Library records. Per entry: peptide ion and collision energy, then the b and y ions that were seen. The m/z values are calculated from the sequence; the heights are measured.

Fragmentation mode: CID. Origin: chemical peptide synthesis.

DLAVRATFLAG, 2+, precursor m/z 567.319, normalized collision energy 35
229.12 2 b2
260.16 3 y3
300.16 3 b3
399.22 2 b4
407.23 11 y4
437.74 2 b8^2
453.26 2 y9^2
494.28 20 b9^2
508.28 4 y5
529.80 100 b10^2
555.32 3 b5
626.36 3 b6
727.41 19 b7
735.41 5 y7
834.48 4 y8
874.48 11 b8
905.52 4 y9
987.56 17 b9

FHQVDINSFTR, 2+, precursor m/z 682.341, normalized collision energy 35
276.17 2 y2
285.13 68 b2
413.19 33 b3
423.24 4 y3
471.23 3 b8^2
510.27 5 y4
512.26 15 b4
540.28 2 y9^2
544.76 1 b9^2
608.81 22 y10^2
624.31 14 y5
627.29 14 b5
737.39 20 y6
740.37 10 b6
852.42 37 y7
854.42 7 b7
941.45 2 b8
951.49 53 y8
1079.55 100 y9
1088.52 4 b9
1189.56 2 b10

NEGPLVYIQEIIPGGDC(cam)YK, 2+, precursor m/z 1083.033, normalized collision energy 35
470.21 2 y3
610.32 3 b6
642.26 1 y5
699.28 2 y6
773.38 2 b7
778.38 4 y13^2
796.33 100 y7
886.47 2 b8
909.41 19 y8
932.98 3 y16^2
961.49 5 y17^2
1014.53 2 b9
1022.50 4 y9
1143.57 3 b10
1151.54 6 y10
1256.65 11 b11
1279.60 7 y11
1369.74 33 b12
1392.68 6 y12
1555.75 17 y13
1654.81 2 y14
1695.86 1 b16

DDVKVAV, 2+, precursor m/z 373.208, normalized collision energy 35
118.09 11 y1
189.12 7 y2
231.06 54 b2
258.18 1 y5^2
288.19 4 y3
314.67 5 b6^2
315.69 3 y6^2
330.13 18 b3
416.29 56 y4
458.22 4 b4
515.36 100 y5
557.29 9 b5
628.33 46 b6
630.38 2 y6

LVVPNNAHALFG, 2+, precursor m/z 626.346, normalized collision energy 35
213.16 17 b2
223.11 5 y2
312.23 16 b3
409.28 2 b4
458.75 2 b9^2
470.74 45 y9^2
515.30 7 b10^2
520.27 61 y10^2
523.32 2 b5
544.29 5 y5
569.80 3 y11^2
588.83 22 b11^2
615.32 3 y6
708.40 2 b7
729.37 2 y7
843.41 2 y8
845.46 3 b8
916.50 2 b9
940.46 100 y9
1029.58 12 b10
1039.53 17 y10

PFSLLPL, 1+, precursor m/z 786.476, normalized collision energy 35
245.13 1 b2
332.16 4 b3
342.24 2 y3
445.24 16 b4
558.33 100 b5
655.38 5 b6

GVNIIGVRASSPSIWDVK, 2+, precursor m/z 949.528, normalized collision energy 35
271.14 3 b3
361.21 9 y3
384.22 10 b4
484.29 3 b10^2
497.31 6 b5
509.76 1 y9^2
547.29 27 y4
554.33 4 b6
576.33 1 b12^2
619.85 2 b13^2
653.40 6 b7
660.37 7 y5
672.87 3 y12^2
676.39 4 b14^2
701.38 10 y13^2
747.40 6 y6
757.92 6 y14^2
769.43 4 b15^2
809.50 17 b8
814.46 5 y15^2
826.94 8 b16^2
844.46 33 y7
871.48 15 y16^2
876.48 18 b17^2
880.54 12 b9
921.02 2 y17^2
931.49 45 y8
967.57 26 b10
1018.52 9 y9
1054.60 61 b11
1089.56 12 y10
1151.65 1 b12
1238.69 11 b13
1245.66 12 y11
1344.73 3 y12
1351.77 56 b14
1401.75 21 y13
1514.83 10 y14
1537.85 22 b15
1652.88 100 b16
1751.94 16 b17

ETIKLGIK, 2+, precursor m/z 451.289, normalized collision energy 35
317.22 50 y3
386.77 100 y7^2
430.30 100 y4
558.40 50 y5
671.48 100 y6
755.47 50 b7

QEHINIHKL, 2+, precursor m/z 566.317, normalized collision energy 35
258.11 4 b2
260.20 27 y2
395.17 4 b3
397.26 24 y3
436.72 3 b7^2
437.77 40 y7^2
500.77 100 b8^2
502.29 4 y8^2
508.25 10 b4
510.34 9 y4
624.38 28 y5
735.38 12 b6
737.47 10 y6
872.44 18 b7
874.53 19 y7

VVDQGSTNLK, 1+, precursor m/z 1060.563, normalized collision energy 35
374.24 12 y3
442.23 4 b4
475.29 22 y4
499.25 9 b5
562.32 13 y5
586.28 10 b6
619.34 38 y6
687.33 6 b7
747.40 100 y7
801.37 22 b8
862.43 77 y8
914.46 64 b9
961.49 7 y9

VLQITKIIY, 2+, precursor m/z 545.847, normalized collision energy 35
182.08 35 y1
213.16 10 b2
295.17 25 y2
341.22 18 b3
342.23 4 b6^2
398.77 11 b7^2
408.25 3 y3
439.77 41 y7^2
454.30 11 b4
455.31 25 b8^2
496.31 3 y8^2
536.34 10 y4
555.35 6 b5
637.39 21 y5
683.45 7 b6
750.48 30 y6
796.53 72 b7
878.53 24 y7
909.61 100 b8

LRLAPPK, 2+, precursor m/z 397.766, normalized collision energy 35
147.11 3 y1
227.66 4 b4^2
244.17 17 y2
270.19 4 b2
276.19 100 b5^2
324.71 28 b6^2
341.22 42 y3
383.28 4 b3
412.26 2 y4
454.31 91 b4
525.34 4 y5
551.37 35 b5
648.42 1 b6

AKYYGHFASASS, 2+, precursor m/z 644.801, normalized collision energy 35
193.08 2 y2
200.14 6 b2
264.12 1 y3
351.15 3 y4
353.66 4 y7^2
360.68 2 b6^2
363.20 7 b3
422.19 5 y5
434.21 2 b7^2
469.73 7 b8^2
513.25 19 b9^2
526.27 19 b4
545.24 4 y10^2
548.76 42 b10^2
569.26 20 y6
583.29 37 b5
592.28 100 b11^2
609.28 18 y11^2
706.32 10 y7
720.35 23 b6
763.34 18 y8
867.41 17 b7
926.40 18 y9
938.45 25 b8
1025.48 12 b9
1089.46 34 y10
1096.52 18 b10
1183.55 1 b11